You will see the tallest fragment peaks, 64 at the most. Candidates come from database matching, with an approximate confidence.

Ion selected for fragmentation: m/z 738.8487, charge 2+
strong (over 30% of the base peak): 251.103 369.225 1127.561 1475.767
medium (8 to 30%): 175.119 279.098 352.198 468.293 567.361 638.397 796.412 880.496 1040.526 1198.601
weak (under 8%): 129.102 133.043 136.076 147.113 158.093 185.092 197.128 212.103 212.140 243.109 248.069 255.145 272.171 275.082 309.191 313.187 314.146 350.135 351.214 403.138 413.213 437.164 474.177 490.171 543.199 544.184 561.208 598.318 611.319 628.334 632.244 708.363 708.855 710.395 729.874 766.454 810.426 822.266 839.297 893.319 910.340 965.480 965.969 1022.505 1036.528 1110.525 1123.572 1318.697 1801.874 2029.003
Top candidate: DYASC(cam)NQAVVPPR
Chance of being right: 0.99
Modifications: carbamidomethylation on C5 | Formula: C62H97N19O21S | Error: +0.1 ppm | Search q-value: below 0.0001 | Neutral mass: 1475.683 Da | Order not shown by the fragments: D1-Y2
Marked peaks:
immonium C(cam)	133.043
immonium Y	136.076
y1-NH3	158.093
y1	175.119
int(VP)	197.128
int(NQ)	243.109
int(SC(cam))	248.069
a2	251.103
y2-NH3	255.145
y2	272.171
int(C(cam)N)	275.082
b2	279.098
int(NQA)	314.146
b3	350.135
y3-H2O	351.214
y3-NH3	352.198
y3	369.225
int(C(cam)NQ)	403.138
int(NQAV)	413.213
b4	437.164
y4	468.293
int(C(cam)NQA)	474.177
int(SC(cam)NQ)	490.171
y5	567.361
y6	638.397
y7	766.454
b7-NH3	822.266
b7	839.297
y8	880.496
b8-NH3	893.319
b8	910.340
y9	1040.526
y10-NH3	1110.525
y10	1127.561
y11	1198.601

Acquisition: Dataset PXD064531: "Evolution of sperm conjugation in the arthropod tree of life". Sample details: organism: Cuerna striata; material: spermatostyles (pooled from several males); extract: SDS-PAGE gel slice, in-gel tryptic digest; fraction: gel slice 2. The peptides come from proteins digested with trypsin. Spectra from Orbitrap Fusion Lumos.